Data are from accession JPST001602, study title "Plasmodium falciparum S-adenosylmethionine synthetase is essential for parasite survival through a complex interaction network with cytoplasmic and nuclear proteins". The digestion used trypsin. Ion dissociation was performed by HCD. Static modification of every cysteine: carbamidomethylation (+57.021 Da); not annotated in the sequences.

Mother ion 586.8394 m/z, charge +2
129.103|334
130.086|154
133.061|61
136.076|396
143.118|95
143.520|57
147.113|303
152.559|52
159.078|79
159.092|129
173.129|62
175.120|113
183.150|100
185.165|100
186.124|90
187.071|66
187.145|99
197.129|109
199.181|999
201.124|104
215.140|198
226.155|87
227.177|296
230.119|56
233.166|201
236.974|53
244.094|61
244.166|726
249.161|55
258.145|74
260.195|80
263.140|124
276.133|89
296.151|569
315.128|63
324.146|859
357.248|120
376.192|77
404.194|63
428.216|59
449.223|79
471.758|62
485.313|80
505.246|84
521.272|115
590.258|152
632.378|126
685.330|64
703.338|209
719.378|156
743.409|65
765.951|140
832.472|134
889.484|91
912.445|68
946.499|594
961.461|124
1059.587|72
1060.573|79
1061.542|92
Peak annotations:
199.181 a(2)
244.166 y(2)
946.499 y(9)
129.103 y(1)-H2O
147.113 y(1)
227.177 b(2)
130.086 y(1)-NH3
632.378 y(6)
357.248 y(3)
889.484 y(8)
276.133 int(FGA)
226.155 y(2)-H2O
485.313 y(5)
1059.587 y(10)
743.409 y(7)-NH3
404.194 int(QFGA)
315.128 int(GEQ)
428.216 int(LGEQ)
Top hit: LLGEQFGAIPK (near certain)
PTMs: none
Chemical formula: C55H89N13O15
Intensity explained: 43%
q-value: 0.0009
Observed mass: 1171.664 Da